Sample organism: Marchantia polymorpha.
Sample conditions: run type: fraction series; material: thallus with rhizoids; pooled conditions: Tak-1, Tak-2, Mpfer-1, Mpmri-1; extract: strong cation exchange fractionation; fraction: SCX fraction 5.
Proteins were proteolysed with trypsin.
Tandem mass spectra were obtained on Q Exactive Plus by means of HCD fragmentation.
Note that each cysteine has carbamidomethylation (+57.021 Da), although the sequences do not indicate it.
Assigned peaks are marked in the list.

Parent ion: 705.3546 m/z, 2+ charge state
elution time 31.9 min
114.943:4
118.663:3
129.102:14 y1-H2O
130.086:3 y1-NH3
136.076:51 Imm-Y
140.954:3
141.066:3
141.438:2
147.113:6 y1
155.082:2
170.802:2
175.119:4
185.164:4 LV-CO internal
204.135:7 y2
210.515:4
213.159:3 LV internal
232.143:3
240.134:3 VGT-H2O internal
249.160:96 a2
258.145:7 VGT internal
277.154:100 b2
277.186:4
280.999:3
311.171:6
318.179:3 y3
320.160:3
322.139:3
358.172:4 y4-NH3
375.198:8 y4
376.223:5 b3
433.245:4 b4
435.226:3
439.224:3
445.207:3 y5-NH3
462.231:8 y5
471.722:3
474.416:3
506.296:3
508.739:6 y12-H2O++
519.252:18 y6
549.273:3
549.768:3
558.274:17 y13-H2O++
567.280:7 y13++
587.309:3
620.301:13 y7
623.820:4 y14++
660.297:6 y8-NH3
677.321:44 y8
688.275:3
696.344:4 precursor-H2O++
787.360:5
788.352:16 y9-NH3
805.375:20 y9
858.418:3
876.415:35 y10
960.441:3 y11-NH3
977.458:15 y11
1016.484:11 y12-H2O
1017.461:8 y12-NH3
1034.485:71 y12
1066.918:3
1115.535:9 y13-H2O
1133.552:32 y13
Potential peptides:
- YLVGTAQGTGSGNGK, 0.99
Modified residues: none
Precursor mass error: -0.0 ppm
Share of listed intensity explained: 88%
Bond coverage: 14 of 14
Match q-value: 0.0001
From protein: Uncharacterized protein (AXG93_2727s1260, A0A176VBY7)
Protein's organism: Marchantia polymorpha
Neutral mass: 1408.695 Da
Residues whose order the peaks leave open: none